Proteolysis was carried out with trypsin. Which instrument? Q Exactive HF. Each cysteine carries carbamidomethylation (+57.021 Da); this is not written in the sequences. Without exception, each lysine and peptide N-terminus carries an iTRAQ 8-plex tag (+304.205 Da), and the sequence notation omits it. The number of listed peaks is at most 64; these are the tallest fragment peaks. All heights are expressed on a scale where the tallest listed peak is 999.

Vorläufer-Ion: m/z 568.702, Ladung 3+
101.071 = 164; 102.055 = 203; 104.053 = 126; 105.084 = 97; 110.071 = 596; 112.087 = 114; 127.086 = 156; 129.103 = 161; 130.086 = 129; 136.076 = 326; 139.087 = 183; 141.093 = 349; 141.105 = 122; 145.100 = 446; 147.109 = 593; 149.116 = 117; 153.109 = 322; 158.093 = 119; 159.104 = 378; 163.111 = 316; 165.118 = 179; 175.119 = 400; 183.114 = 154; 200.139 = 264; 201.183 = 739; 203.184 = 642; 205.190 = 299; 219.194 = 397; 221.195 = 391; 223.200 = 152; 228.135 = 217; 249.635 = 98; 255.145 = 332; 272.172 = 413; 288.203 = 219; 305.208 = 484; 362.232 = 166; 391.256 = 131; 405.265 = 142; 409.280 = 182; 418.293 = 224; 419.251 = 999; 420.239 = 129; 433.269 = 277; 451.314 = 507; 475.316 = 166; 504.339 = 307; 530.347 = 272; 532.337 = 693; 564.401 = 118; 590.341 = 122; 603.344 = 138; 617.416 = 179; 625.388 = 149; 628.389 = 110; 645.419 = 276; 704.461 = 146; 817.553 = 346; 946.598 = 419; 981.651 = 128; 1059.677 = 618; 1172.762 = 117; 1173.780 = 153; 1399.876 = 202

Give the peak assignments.
102.06 (Imm-E); 112.09 (Imm-R-NH3); 158.09 (y1-NH3); 175.12 (y1); 255.15 (y2-NH3); 272.17 (y2); 391.26 (a1); 409.28 (y4 2+); 419.25 (b1); 504.34 (a2); 530.35 (y6 2+); 532.34 (b2); 628.39 (b3-NH3); 645.42 (b3); 704.46 (y3); 817.55 (y4); 946.60 (y5); 1059.68 (y6); 1172.76 (y7)

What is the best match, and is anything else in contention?
NLILELKPR (confident)

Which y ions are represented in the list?
y1, y2, y3, y4, y5, y6 and y7.

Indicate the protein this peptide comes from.
Unconventional myosin-Va (MYO5A, A0A452FET7), residues 1531 to 1539 (shared; other genes: 2).

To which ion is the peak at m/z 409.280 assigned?
The annotation at m/z 409.280 is y4 2+, which stands for the last 4 residues (LKPR), charge 2+.

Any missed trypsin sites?
There are none.